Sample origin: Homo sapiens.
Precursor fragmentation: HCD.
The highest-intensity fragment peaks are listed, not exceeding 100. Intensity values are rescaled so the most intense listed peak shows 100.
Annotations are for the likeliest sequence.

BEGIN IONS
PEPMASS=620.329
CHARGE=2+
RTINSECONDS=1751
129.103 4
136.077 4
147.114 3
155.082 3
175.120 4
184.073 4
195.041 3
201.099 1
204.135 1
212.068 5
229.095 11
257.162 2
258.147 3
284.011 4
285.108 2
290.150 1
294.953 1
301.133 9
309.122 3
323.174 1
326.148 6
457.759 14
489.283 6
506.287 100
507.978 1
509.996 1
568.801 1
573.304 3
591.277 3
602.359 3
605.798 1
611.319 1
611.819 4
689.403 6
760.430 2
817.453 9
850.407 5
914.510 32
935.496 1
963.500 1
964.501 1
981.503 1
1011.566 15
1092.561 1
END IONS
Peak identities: 175.12 -> y1; 489.28 -> y4; 689.40 -> y6; 760.43 -> y7; 817.45 -> y8; 914.51 -> y9; 457.76 -> y9^2+; 1011.57 -> y10; 506.29 -> y10^2+; 229.10 -> b2; 326.15 -> b3; 257.16 -> y2-17; 212.07 -> b2-17; 309.12 -> b3-17; 201.10 -> a2; 611.32 -> parent-18^2+; 611.82 -> parent-17^2+; 155.08 -> int. PG; 323.17 -> int. PPGA
Plausible peptides:
1. NNPPGASISQVR | high
Formula: C51H86N18O18; Theoretical neutral mass: 1238.6367 Da; Matched intensity: 78%; Bond coverage: 7 of 11; Taxon: Homo sapiens; Order taken from the database: S7-I8, S9-V11